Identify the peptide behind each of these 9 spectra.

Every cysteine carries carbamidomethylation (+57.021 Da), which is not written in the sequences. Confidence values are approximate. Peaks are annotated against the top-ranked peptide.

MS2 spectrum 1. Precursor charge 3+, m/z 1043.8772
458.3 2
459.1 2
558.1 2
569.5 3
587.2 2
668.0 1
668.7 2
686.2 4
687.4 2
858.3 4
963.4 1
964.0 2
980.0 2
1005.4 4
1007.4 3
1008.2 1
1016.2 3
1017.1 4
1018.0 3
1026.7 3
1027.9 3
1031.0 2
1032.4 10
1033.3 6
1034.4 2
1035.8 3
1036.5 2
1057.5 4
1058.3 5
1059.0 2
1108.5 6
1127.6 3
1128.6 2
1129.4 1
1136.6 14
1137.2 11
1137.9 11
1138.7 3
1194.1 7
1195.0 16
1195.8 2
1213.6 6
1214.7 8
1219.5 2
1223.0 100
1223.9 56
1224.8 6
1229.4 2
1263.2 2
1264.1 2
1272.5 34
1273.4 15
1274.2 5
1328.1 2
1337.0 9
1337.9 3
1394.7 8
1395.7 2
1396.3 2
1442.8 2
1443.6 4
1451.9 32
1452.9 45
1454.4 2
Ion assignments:
m/z 587.2: b5
m/z 686.2: b6
m/z 858.3: b8
m/z 1007.4: y19++
m/z 1136.6: y22++
m/z 1194.1: y23++
m/z 1223.0: y24++
m/z 1272.5: y25++
m/z 1337.0: y26++
m/z 1394.7: y27++
m/z 1451.9: y28++
Possible sequences:
- VQDDEVGDGTTSVTVLAAELLREAESLIAK - 0.90
Modified residues: none
Matched intensity: 43%
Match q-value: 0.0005
Measured neutral mass: 3128.610 Da

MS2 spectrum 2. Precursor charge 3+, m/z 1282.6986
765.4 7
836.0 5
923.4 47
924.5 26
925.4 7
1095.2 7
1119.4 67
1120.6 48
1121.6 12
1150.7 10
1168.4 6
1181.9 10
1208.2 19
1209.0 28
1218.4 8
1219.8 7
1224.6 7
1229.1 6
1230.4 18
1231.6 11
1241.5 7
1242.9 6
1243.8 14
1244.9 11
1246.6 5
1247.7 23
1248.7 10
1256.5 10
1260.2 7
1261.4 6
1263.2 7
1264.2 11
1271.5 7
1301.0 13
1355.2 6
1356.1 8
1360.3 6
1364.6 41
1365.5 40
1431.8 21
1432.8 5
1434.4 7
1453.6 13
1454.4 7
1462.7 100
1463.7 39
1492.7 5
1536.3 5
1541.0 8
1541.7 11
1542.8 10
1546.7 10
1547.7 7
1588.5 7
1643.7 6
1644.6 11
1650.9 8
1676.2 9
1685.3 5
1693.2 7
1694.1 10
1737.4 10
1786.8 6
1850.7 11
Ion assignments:
m/z 765.4: y6
m/z 923.4: b9 or b18++
m/z 1119.4: y10
m/z 1120.6: y10 M+1
m/z 1150.7: b22++
m/z 1208.2: b23++
m/z 1243.8: b24++
m/z 1247.7: y11
m/z 1248.7: y11 M+1
m/z 1355.2: b26-H2O++
m/z 1364.6: b26++
m/z 1431.8: y13
m/z 1432.8: y13 M+1
m/z 1462.7: y27++
m/z 1541.7: b30++
m/z 1546.7: y14
m/z 1547.7: y14 M+1
m/z 1737.4: b33++
m/z 1850.7: b35++
Possible sequences:
- SSSIASFKDPKISTSLPVLDLIDAIQPGSINYDLLK - 0.90
Modified residues: none
Matched intensity: 50%
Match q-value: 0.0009
Measured neutral mass: 3845.074 Da

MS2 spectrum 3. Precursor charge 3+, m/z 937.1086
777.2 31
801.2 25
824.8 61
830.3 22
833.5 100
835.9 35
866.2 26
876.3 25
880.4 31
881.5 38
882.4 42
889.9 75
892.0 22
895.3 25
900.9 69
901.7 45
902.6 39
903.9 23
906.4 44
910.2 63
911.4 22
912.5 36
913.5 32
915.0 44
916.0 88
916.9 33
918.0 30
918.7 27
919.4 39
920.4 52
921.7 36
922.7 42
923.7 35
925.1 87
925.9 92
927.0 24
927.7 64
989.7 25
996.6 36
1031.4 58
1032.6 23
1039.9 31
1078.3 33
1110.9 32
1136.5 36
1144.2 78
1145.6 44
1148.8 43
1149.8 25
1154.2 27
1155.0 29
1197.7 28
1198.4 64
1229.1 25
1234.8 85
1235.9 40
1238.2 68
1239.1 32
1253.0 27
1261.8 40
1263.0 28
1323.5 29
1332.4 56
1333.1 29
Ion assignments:
m/z 777.2: b17++
m/z 801.2: y7
m/z 833.5: b18++
m/z 889.9: b19++
m/z 1031.4: y9
m/z 1148.8: y22++
m/z 1197.7: b14
m/z 1229.1: b25-H2O++
m/z 1234.8: y24++
m/z 1238.2: b25++
m/z 1332.4: b27++
Possible sequences:
- GGNIGDGGGAADRVINQILTEM(+15.99)DGM(+15.99)STK - 0.90
Modified residues: oxidation on M22 and oxidation on M25
Matched intensity: 22%
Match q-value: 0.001
Measured neutral mass: 2808.304 Da

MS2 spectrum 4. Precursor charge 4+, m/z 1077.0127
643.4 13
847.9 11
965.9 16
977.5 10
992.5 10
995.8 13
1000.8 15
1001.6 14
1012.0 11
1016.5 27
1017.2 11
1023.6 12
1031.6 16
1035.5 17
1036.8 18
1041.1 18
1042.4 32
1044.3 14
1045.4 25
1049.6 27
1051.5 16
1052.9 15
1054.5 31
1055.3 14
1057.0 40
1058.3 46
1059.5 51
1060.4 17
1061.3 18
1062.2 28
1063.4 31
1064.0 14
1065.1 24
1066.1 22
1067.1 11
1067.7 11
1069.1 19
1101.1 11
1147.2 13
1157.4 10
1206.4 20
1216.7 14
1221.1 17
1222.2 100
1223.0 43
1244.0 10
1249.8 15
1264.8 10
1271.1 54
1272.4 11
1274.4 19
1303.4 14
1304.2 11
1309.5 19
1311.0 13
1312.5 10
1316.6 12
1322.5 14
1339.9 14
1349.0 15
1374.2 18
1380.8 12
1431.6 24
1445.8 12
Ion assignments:
m/z 643.4: b6
m/z 1016.5: b9
m/z 1031.6: y9
m/z 1049.6: y19++
m/z 1316.6: b12
m/z 1431.6: y26++
Possible sequences:
- GSVHDFPEFDANQDAEALYTAM(+15.99)KGFGSDKESILELITSR - 0.90
Modified residues: oxidation on M22
Matched intensity: 9%
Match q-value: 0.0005
Measured neutral mass: 4304.022 Da

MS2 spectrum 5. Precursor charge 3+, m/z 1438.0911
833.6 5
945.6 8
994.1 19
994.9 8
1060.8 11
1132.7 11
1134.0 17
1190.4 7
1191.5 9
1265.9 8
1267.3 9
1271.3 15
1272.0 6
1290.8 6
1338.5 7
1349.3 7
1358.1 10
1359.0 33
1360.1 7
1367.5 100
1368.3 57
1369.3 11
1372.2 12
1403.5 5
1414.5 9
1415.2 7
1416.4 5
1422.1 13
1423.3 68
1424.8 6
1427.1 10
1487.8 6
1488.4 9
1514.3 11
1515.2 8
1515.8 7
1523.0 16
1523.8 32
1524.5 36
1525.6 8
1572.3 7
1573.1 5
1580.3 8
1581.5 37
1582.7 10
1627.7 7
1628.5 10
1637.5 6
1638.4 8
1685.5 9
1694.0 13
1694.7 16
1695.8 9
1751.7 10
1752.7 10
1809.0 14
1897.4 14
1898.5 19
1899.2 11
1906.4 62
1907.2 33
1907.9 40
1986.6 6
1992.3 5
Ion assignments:
m/z 945.6: y8
m/z 994.1: y17++
m/z 1190.4: y20++
m/z 1271.3: y34+++
m/z 1358.1: y24-H2O++
m/z 1367.5: y24++
m/z 1487.8: y26++
m/z 1514.3: y27-H2O++
m/z 1628.5: y29-H2O++
m/z 1637.5: y29++
m/z 1694.0: y30++
m/z 1751.7: y31++
m/z 1906.4: y34++
Possible sequences:
- ISTSLPVLDLIDAIQPGSINYDLLKTENLDDEEKLNNAK - 0.90
Modified residues: none
Matched intensity: 27%
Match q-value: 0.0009
Measured neutral mass: 4311.251 Da

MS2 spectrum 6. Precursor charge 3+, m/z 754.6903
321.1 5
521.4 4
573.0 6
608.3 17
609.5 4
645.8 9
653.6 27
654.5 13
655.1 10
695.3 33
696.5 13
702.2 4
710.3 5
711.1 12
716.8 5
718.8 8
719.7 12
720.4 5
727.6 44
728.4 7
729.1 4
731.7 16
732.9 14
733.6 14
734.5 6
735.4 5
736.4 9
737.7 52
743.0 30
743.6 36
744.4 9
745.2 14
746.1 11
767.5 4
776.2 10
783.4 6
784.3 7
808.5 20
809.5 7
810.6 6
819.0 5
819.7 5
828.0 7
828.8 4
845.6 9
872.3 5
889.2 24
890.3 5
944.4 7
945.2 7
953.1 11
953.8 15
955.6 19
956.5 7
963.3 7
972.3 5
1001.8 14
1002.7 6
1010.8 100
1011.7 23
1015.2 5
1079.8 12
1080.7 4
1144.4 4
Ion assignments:
m/z 321.1: y3
m/z 521.4: y5
m/z 608.3: y6
m/z 609.5: y6 M+1
m/z 695.3: y7
m/z 727.6: b12++
m/z 731.7: y13++
m/z 783.4: b7-NH3
m/z 784.3: b13++
m/z 808.5: y8
m/z 809.5: y8 M+1
m/z 828.0: b14++
m/z 845.6: y15++
m/z 889.2: y16++
m/z 953.1: y17++
m/z 955.6: y9
m/z 956.5: y9 M+1
m/z 1001.8: y18-H2O++
m/z 1010.8: y18++
m/z 1015.2: b18++
Possible sequences:
- NQDQSNLKDTYM(+15.99)LSSTVSSK - 0.99
Modified residues: oxidation on M12
Matched intensity: 43%
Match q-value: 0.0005
Measured neutral mass: 2261.049 Da

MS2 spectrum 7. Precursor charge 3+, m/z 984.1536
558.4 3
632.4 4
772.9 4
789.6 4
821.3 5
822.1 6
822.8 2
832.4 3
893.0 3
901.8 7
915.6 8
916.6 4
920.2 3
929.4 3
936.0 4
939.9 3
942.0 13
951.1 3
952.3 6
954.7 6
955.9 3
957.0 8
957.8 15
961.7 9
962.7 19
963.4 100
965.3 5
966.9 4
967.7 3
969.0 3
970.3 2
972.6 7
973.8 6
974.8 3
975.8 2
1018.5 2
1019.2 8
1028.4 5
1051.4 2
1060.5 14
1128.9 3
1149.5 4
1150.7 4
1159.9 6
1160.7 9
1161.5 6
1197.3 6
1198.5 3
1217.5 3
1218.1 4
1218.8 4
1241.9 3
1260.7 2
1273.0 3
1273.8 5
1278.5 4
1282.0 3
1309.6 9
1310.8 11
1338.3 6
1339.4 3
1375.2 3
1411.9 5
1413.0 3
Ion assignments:
m/z 558.4: y5
m/z 632.4: b5
m/z 832.4: b7
m/z 915.6: y8
m/z 916.6: y8 M+1
m/z 957.8: y16++
m/z 962.7: b8-NH3
m/z 1060.5: y18++
m/z 1260.7: y11
m/z 1309.6: b11
m/z 1338.3: y23++
m/z 1411.9: y24++
Possible sequences:
- KFIQDSIFGLCPHM(+15.99)TEDNKDLIQGK - 0.99
Modified residues: oxidation on M14
Matched intensity: 22%
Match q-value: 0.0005
Measured neutral mass: 2949.439 Da

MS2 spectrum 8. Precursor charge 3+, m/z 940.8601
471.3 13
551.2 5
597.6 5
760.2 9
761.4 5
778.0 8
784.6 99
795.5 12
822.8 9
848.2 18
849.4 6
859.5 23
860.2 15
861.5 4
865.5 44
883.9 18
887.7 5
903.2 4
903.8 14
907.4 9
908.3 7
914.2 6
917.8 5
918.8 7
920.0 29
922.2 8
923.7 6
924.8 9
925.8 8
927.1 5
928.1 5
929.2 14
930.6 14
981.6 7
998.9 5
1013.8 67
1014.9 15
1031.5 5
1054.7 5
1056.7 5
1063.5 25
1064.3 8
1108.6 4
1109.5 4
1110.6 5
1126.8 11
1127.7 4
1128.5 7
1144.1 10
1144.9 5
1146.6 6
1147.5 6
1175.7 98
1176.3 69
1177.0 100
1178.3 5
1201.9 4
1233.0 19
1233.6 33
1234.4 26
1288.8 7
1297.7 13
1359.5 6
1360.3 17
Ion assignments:
m/z 471.3: b4
m/z 760.2: b14-H2O++ or y6
m/z 784.6: y21+++
m/z 795.5: b7
m/z 822.8: y22+++
m/z 848.2: y15++
m/z 859.5: y7
m/z 865.5: y23+++
m/z 883.9: y16++
m/z 917.8: b17++
m/z 981.6: b18++
m/z 1013.8: y18++
m/z 1063.5: y19++
m/z 1108.6: b10-H2O
m/z 1126.8: b10
m/z 1127.7: b10 M+1
m/z 1175.7: y21++
m/z 1233.6: y22++
m/z 1297.7: y23++
Possible sequences:
- INQDPQVM(+15.99)LAPLISIALKVSQLQER - 0.90
Modified residues: oxidation on M8
Matched intensity: 49%
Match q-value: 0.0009
Measured neutral mass: 2819.558 Da

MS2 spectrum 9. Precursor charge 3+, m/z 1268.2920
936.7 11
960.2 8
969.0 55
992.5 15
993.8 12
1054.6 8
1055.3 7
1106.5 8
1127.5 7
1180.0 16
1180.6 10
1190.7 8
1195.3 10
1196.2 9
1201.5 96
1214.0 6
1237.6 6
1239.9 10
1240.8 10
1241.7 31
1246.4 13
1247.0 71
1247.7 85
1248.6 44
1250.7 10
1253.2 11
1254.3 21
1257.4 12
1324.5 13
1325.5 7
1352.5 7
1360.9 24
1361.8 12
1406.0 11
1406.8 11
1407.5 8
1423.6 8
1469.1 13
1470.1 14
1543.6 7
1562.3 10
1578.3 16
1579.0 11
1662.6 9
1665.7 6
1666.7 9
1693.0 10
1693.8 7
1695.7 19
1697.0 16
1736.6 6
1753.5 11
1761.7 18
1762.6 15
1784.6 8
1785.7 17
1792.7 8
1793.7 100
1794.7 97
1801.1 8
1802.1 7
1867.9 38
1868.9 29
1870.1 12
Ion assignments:
m/z 992.5: y9
m/z 1054.6: y20++
m/z 1055.3: a10
m/z 1106.5: y10
m/z 1190.7: b22++
m/z 1239.9: b23++
m/z 1324.5: y12
m/z 1325.5: y12 M+1
m/z 1360.9: y25++
m/z 1406.0: b26++
m/z 1423.6: y13
m/z 1469.1: y27++
m/z 1562.3: b29++
m/z 1578.3: y29++
m/z 1662.6: b31++
m/z 1665.7: y15
m/z 1695.7: b15
m/z 1793.7: y16
m/z 1794.7: y16 M+1
m/z 1801.1: y33++
m/z 1867.9: b17
m/z 1868.9: b17 M+1
Possible sequences:
- TTPSYVAFTDTERLIGDAAKNQVAM(+15.99)NPTNTVFDAK - 0.90
Modified residues: oxidation on M25
Matched intensity: 38%
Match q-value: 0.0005
Measured neutral mass: 3801.854 Da

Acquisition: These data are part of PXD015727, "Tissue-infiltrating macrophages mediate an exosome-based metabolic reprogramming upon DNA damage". Sample origin: Mus musculus. The study asks how persistent DNA damage in macrophages lacking the ERCC1-XPF repair endonuclease drives extracellular vesicle secretion and systemic metabolic changes. For proteomics, conditioned serum-free media from Ercc1-deficient (Er1F/-) and control (Er1F/+) bone marrow-derived macrophages were separated by SDS-PAGE. Each lane was cut into gel slices and analysed by label-free LC-MS/MS. Digestion: trypsin. Measured on LTQ Orbitrap. Fragment m/z values are accurate only to about 0.5.